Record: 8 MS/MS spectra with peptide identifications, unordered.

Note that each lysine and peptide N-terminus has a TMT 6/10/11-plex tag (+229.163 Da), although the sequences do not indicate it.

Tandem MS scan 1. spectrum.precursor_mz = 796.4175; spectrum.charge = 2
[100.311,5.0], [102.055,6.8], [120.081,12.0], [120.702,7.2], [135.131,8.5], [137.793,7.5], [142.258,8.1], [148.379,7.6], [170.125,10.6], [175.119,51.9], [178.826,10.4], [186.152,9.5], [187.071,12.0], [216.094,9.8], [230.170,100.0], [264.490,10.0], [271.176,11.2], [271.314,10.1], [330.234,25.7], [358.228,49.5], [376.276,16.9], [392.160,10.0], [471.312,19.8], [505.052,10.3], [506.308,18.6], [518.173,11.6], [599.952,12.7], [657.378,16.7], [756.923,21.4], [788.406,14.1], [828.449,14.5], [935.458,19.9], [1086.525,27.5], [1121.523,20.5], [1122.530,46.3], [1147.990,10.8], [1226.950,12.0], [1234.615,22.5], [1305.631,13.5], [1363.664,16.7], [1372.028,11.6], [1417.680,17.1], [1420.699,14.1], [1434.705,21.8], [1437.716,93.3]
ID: QLGEGNEEFALR
P(correct): 99%
Other possibilities: none found
Marked peaks:
[100.311,5.0] [none], [102.055,6.8] [imm(E)], [120.081,12.0] [imm(F)], [120.702,7.2] [none], [135.131,8.5] [none], [137.793,7.5] [none], [142.258,8.1] [none], [148.379,7.6] [none], [170.125,10.6] [none], [175.119,51.9] [y1], [178.826,10.4] [none], [186.152,9.5] [none], [187.071,12.0] [none], [216.094,9.8] [none], [230.170,100.0] [intact tag], [264.490,10.0] [none], [271.176,11.2] [y2-NH3], [271.314,10.1] [none], [330.234,25.7] [a1], [358.228,49.5] [b1], [376.276,16.9] [none], [392.160,10.0] [none], [471.312,19.8] [b2], [505.052,10.3] [none], [506.308,18.6] [y4], [518.173,11.6] [none], [599.952,12.7] [none], [657.378,16.7] [b4], [756.923,21.4] [none], [788.406,14.1] [none], [828.449,14.5] [none], [935.458,19.9] [y8], [1086.525,27.5] [b8], [1121.523,20.5] [y10], [1122.530,46.3] [none], [1147.990,10.8] [none], [1226.950,12.0] [none], [1234.615,22.5] [y11], [1305.631,13.5] [none], [1363.664,16.7] [none], [1372.028,11.6] [none], [1417.680,17.1] [none], [1420.699,14.1] [none], [1434.705,21.8] [none], [1437.716,93.3] [none]

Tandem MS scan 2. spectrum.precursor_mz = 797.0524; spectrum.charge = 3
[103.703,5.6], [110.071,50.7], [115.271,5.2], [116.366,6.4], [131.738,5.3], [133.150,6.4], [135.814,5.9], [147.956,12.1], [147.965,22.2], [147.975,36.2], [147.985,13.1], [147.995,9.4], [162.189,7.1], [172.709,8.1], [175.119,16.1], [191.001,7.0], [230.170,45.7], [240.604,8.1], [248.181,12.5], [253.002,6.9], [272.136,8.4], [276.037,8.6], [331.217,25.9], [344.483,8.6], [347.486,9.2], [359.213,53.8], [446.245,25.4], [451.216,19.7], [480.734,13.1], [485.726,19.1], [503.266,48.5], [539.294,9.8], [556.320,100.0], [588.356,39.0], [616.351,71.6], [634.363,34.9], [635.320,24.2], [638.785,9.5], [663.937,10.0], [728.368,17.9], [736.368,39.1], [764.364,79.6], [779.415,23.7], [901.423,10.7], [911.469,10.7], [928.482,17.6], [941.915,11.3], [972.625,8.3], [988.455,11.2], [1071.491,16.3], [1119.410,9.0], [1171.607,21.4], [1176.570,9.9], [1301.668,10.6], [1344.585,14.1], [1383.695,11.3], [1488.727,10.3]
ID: SSSGSEHSTEGSVSLGDGPLNR
P(correct): 90%
Other possibilities: none found
Marked peaks:
[103.703,5.6] [none], [110.071,50.7] [imm(H)], [115.271,5.2] [none], [116.366,6.4] [none], [131.738,5.3] [none], [133.150,6.4] [none], [135.814,5.9] [none], [147.956,12.1] [none], [147.965,22.2] [none], [147.975,36.2] [none], [147.985,13.1] [none], [147.995,9.4] [none], [162.189,7.1] [none], [172.709,8.1] [none], [175.119,16.1] [y1], [191.001,7.0] [none], [230.170,45.7] [intact tag], [240.604,8.1] [none], [248.181,12.5] [none], [253.002,6.9] [none], [272.136,8.4] [y2-NH3], [276.037,8.6] [none], [331.217,25.9] [none], [344.483,8.6] [none], [347.486,9.2] [none], [359.213,53.8] [none], [446.245,25.4] [none], [451.216,19.7] [b7(2+)], [480.734,13.1] [none], [485.726,19.1] [b8-H2O(2+)], [503.266,48.5] [none], [539.294,9.8] [y5-NH3], [556.320,100.0] [y5], [588.356,39.0] [none], [616.351,71.6] [none], [634.363,34.9] [none], [635.320,24.2] [b5], [638.785,9.5] [none], [663.937,10.0] [none], [728.368,17.9] [y7], [736.368,39.1] [a6], [764.364,79.6] [b6], [779.415,23.7] [none], [901.423,10.7] [b7], [911.469,10.7] [none], [928.482,17.6] [y9], [941.915,11.3] [none], [972.625,8.3] [none], [988.455,11.2] [b8], [1071.491,16.3] [b9-H2O], [1119.410,9.0] [none], [1171.607,21.4] [y12], [1176.570,9.9] [none], [1301.668,10.6] [none], [1344.585,14.1] [b12-H2O], [1383.695,11.3] [y14-H2O], [1488.727,10.3] [y15]

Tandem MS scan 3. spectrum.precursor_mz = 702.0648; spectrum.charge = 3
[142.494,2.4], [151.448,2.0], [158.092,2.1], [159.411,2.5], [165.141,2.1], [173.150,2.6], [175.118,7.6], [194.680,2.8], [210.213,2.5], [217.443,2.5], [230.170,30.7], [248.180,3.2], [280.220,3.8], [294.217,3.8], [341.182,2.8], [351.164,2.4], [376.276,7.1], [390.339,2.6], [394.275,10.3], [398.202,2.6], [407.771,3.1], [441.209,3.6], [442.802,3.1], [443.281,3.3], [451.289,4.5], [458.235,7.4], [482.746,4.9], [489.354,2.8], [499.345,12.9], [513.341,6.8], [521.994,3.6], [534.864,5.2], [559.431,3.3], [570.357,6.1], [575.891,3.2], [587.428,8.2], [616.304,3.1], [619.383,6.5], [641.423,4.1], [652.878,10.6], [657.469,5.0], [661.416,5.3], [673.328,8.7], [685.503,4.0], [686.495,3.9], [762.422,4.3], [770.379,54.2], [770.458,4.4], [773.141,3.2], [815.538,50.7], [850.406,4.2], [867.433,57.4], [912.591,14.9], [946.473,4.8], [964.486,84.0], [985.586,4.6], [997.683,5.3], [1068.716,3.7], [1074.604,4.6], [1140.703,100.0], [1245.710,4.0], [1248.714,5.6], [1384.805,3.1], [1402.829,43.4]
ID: KVEPLDPPPGSAPGER
P(correct): 99%
Other possibilities: none found
Marked peaks:
[142.494,2.4] [none], [151.448,2.0] [none], [158.092,2.1] [y1-NH3], [159.411,2.5] [none], [165.141,2.1] [none], [173.150,2.6] [none], [175.118,7.6] [y1], [194.680,2.8] [none], [210.213,2.5] [none], [217.443,2.5] [none], [230.170,30.7] [intact tag], [248.180,3.2] [none], [280.220,3.8] [none], [294.217,3.8] [b1(2+)], [341.182,2.8] [none], [351.164,2.4] [none], [376.276,7.1] [none], [390.339,2.6] [none], [394.275,10.3] [none], [398.202,2.6] [none], [407.771,3.1] [none], [441.209,3.6] [y4-NH3], [442.802,3.1] [none], [443.281,3.3] [none], [451.289,4.5] [none], [458.235,7.4] [y4], [482.746,4.9] [y10(2+)], [489.354,2.8] [none], [499.345,12.9] [none], [513.341,6.8] [b5(2+)], [521.994,3.6] [none], [534.864,5.2] [none], [559.431,3.3] [a1], [570.357,6.1] [none], [575.891,3.2] [none], [587.428,8.2] [b1], [616.304,3.1] [y6], [619.383,6.5] [b7(2+)], [641.423,4.1] [none], [652.878,10.6] [none], [657.469,5.0] [none], [661.416,5.3] [none], [673.328,8.7] [y7], [685.503,4.0] [none], [686.495,3.9] [b2], [762.422,4.3] [none], [770.379,54.2] [y8], [770.458,4.4] [none], [773.141,3.2] [none], [815.538,50.7] [b3], [850.406,4.2] [y9-NH3], [867.433,57.4] [y9], [912.591,14.9] [b4], [946.473,4.8] [y10-H2O], [964.486,84.0] [y10], [985.586,4.6] [none], [997.683,5.3] [none], [1068.716,3.7] [none], [1074.604,4.6] [none], [1140.703,100.0] [b6], [1245.710,4.0] [none], [1248.714,5.6] [none], [1384.805,3.1] [none], [1402.829,43.4] [none]

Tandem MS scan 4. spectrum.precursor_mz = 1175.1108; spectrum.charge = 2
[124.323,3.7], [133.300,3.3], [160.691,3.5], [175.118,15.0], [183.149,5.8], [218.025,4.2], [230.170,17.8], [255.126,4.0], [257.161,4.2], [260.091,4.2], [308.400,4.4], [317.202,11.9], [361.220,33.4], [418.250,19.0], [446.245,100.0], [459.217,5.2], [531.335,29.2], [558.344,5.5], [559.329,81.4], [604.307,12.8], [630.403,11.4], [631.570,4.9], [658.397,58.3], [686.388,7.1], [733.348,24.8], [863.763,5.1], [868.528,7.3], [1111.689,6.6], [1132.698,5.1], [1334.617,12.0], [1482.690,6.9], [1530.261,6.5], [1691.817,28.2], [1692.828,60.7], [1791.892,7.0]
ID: SEIVPLFTNLASDEQDSVR
P(correct): 99%
Other possibilities: none found
Marked peaks:
[124.323,3.7] [none], [133.300,3.3] [none], [160.691,3.5] [none], [175.118,15.0] [y1], [183.149,5.8] [none], [218.025,4.2] [none], [230.170,17.8] [intact tag], [255.126,4.0] [none], [257.161,4.2] [y2-NH3], [260.091,4.2] [none], [308.400,4.4] [none], [317.202,11.9] [b1], [361.220,33.4] [y3], [418.250,19.0] [a2], [446.245,100.0] [b2], [459.217,5.2] [y4-NH3], [531.335,29.2] [a3], [558.344,5.5] [none], [559.329,81.4] [b3], [604.307,12.8] [y5], [630.403,11.4] [a4], [631.570,4.9] [none], [658.397,58.3] [b4], [686.388,7.1] [int PLFTNL], [733.348,24.8] [y6], [863.763,5.1] [none], [868.528,7.3] [b6], [1111.689,6.6] [none], [1132.698,5.1] [none], [1334.617,12.0] [y12], [1482.690,6.9] [none], [1530.261,6.5] [none], [1691.817,28.2] [y15], [1692.828,60.7] [none], [1791.892,7.0] [none]

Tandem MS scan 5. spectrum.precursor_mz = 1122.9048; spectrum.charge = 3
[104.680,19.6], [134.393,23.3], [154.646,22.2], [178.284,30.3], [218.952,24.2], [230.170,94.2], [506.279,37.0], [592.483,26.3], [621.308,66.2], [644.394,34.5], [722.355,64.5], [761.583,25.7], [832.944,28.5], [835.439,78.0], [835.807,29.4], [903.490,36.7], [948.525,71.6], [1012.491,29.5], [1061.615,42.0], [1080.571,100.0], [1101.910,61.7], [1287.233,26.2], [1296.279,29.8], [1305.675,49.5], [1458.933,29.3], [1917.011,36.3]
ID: FEDTLLLEDQPTGENEM[+15.9949]VIM[+15.9949]RPGNK
P(correct): 90%
Other possibilities: none found
Marked peaks:
[104.680,19.6] [none], [134.393,23.3] [none], [154.646,22.2] [none], [178.284,30.3] [none], [218.952,24.2] [none], [230.170,94.2] [intact tag], [506.279,37.0] [b2], [592.483,26.3] [none], [621.308,66.2] [b3], [644.394,34.5] [y4], [722.355,64.5] [b4], [761.583,25.7] [none], [832.944,28.5] [none], [835.439,78.0] [b5], [835.807,29.4] [none], [903.490,36.7] [none], [948.525,71.6] [b6], [1012.491,29.5] [none], [1061.615,42.0] [b7], [1080.571,100.0] [none], [1101.910,61.7] [none], [1287.233,26.2] [none], [1296.279,29.8] [none], [1305.675,49.5] [b9], [1458.933,29.3] [none], [1917.011,36.3] [none]

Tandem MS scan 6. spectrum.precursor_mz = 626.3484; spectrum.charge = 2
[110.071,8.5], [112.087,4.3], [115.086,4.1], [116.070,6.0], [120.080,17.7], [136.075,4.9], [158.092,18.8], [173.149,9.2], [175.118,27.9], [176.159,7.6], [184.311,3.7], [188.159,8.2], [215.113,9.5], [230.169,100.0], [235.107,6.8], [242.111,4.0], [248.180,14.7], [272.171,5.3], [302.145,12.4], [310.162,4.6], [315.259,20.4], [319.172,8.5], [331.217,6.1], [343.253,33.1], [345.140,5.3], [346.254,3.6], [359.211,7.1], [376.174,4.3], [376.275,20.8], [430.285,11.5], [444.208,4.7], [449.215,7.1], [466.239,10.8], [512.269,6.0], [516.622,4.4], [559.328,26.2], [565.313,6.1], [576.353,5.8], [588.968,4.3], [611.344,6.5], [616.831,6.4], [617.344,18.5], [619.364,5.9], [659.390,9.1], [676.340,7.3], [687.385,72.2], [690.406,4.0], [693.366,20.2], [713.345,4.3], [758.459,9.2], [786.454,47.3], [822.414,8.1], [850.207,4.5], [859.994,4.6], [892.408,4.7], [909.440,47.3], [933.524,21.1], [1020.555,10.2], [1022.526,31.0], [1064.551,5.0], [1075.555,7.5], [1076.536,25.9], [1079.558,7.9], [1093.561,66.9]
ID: LSEQVFSGR
P(correct): 99%
Other possibilities: none found
Marked peaks:
[110.071,8.5] [none], [112.087,4.3] [imm(R-NH3)], [115.086,4.1] [none], [116.070,6.0] [none], [120.080,17.7] [imm(F)], [136.075,4.9] [none], [158.092,18.8] [y1-NH3], [173.149,9.2] [none], [175.118,27.9] [y1], [176.159,7.6] [none], [184.311,3.7] [none], [188.159,8.2] [none], [215.113,9.5] [y2-NH3], [230.169,100.0] [intact tag], [235.107,6.8] [int FS], [242.111,4.0] [none], [248.180,14.7] [none], [272.171,5.3] [none], [302.145,12.4] [y3-NH3], [310.162,4.6] [none], [315.259,20.4] [a1], [319.172,8.5] [y3], [331.217,6.1] [none], [343.253,33.1] [b1], [345.140,5.3] [int SEQ], [346.254,3.6] [none], [359.211,7.1] [none], [376.174,4.3] [none], [376.275,20.8] [none], [430.285,11.5] [b2], [444.208,4.7] [int SEQV], [449.215,7.1] [y4-NH3], [466.239,10.8] [y4], [512.269,6.0] [none], [516.622,4.4] [none], [559.328,26.2] [b3], [565.313,6.1] [y5], [576.353,5.8] [none], [588.968,4.3] [none], [611.344,6.5] [none], [616.831,6.4] [none], [617.344,18.5] [p-H2O(2+)], [619.364,5.9] [none], [659.390,9.1] [a4], [676.340,7.3] [y6-NH3], [687.385,72.2] [b4], [690.406,4.0] [none], [693.366,20.2] [y6], [713.345,4.3] [none], [758.459,9.2] [a5], [786.454,47.3] [b5], [822.414,8.1] [y7], [850.207,4.5] [none], [859.994,4.6] [none], [892.408,4.7] [y8-NH3], [909.440,47.3] [y8], [933.524,21.1] [b6], [1020.555,10.2] [b7], [1022.526,31.0] [none], [1064.551,5.0] [none], [1075.555,7.5] [none], [1076.536,25.9] [none], [1079.558,7.9] [none], [1093.561,66.9] [none]

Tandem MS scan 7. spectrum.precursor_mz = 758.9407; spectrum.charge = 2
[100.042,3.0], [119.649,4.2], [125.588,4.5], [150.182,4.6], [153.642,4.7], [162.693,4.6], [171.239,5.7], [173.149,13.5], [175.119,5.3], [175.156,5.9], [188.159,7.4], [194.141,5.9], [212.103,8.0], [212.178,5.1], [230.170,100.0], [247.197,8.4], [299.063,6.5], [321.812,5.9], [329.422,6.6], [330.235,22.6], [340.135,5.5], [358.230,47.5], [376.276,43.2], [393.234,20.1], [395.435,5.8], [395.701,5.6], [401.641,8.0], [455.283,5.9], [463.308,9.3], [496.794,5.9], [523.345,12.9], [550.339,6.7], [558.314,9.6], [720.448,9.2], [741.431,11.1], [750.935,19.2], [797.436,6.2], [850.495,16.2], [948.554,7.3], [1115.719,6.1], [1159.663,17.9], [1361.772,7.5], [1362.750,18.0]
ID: QPNVEGLSSK
P(correct): 99%
Other possibilities: none found
Marked peaks:
[100.042,3.0] [none], [119.649,4.2] [none], [125.588,4.5] [none], [150.182,4.6] [none], [153.642,4.7] [none], [162.693,4.6] [none], [171.239,5.7] [none], [173.149,13.5] [none], [175.119,5.3] [none], [175.156,5.9] [none], [188.159,7.4] [none], [194.141,5.9] [none], [212.103,8.0] [none], [212.178,5.1] [none], [230.170,100.0] [intact tag], [247.197,8.4] [none], [299.063,6.5] [none], [321.812,5.9] [none], [329.422,6.6] [none], [330.235,22.6] [a1], [340.135,5.5] [none], [358.230,47.5] [b1], [376.276,43.2] [y1], [393.234,20.1] [none], [395.435,5.8] [none], [395.701,5.6] [none], [401.641,8.0] [none], [455.283,5.9] [b2], [463.308,9.3] [y2], [496.794,5.9] [none], [523.345,12.9] [none], [550.339,6.7] [y3], [558.314,9.6] [none], [720.448,9.2] [y5], [741.431,11.1] [none], [750.935,19.2] [none], [797.436,6.2] [b5], [850.495,16.2] [none], [948.554,7.3] [y7], [1115.719,6.1] [none], [1159.663,17.9] [y9], [1361.772,7.5] [none], [1362.750,18.0] [none]

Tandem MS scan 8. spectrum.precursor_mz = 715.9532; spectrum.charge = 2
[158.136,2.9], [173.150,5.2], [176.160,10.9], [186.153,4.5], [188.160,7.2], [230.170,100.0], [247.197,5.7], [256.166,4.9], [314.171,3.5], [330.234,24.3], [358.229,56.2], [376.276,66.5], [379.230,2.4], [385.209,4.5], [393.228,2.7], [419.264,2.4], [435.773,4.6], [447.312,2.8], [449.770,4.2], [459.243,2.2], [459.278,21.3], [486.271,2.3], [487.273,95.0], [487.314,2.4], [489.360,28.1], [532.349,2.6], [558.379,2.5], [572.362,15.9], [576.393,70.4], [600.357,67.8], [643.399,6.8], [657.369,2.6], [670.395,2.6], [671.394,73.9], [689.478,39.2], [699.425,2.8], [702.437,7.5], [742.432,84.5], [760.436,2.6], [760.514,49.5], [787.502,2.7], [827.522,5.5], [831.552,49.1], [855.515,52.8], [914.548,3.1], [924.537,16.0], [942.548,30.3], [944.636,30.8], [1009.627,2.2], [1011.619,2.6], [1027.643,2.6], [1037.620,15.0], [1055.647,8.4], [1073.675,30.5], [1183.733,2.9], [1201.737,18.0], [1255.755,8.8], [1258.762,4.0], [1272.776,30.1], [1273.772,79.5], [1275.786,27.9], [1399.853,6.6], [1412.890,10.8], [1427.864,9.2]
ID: QELAALSLK
P(correct): 99%
Other possibilities: none found
Marked peaks:
[158.136,2.9] [none], [173.150,5.2] [none], [176.160,10.9] [none], [186.153,4.5] [none], [188.160,7.2] [none], [230.170,100.0] [intact tag], [247.197,5.7] [none], [256.166,4.9] [int LAA], [314.171,3.5] [int ELA], [330.234,24.3] [a1], [358.229,56.2] [b1], [376.276,66.5] [y1], [379.230,2.4] [none], [385.209,4.5] [int ELAA], [393.228,2.7] [none], [419.264,2.4] [none], [435.773,4.6] [none], [447.312,2.8] [none], [449.770,4.2] [none], [459.243,2.2] [none], [459.278,21.3] [a2], [486.271,2.3] [none], [487.273,95.0] [b2], [487.314,2.4] [none], [489.360,28.1] [y2], [532.349,2.6] [none], [558.379,2.5] [y3-H2O], [572.362,15.9] [a3], [576.393,70.4] [y3], [600.357,67.8] [b3], [643.399,6.8] [a4], [657.369,2.6] [none], [670.395,2.6] [none], [671.394,73.9] [b4], [689.478,39.2] [y4], [699.425,2.8] [none], [702.437,7.5] [none], [742.432,84.5] [b5], [760.436,2.6] [none], [760.514,49.5] [y5], [787.502,2.7] [none], [827.522,5.5] [a6], [831.552,49.1] [y6], [855.515,52.8] [b6], [914.548,3.1] [a7], [924.537,16.0] [b7-H2O], [942.548,30.3] [b7], [944.636,30.8] [y7], [1009.627,2.2] [none], [1011.619,2.6] [none], [1027.643,2.6] [none], [1037.620,15.0] [b8-H2O], [1055.647,8.4] [none], [1073.675,30.5] [y8], [1183.733,2.9] [none], [1201.737,18.0] [none], [1255.755,8.8] [none], [1258.762,4.0] [none], [1272.776,30.1] [none], [1273.772,79.5] [none], [1275.786,27.9] [none], [1399.853,6.6] [none], [1412.890,10.8] [none], [1427.864,9.2] [none]

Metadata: Species sampled: Canis lupus familiaris. Proteins were cut into peptides with trypsin. Source instrument: Orbitrap Fusion Lumos.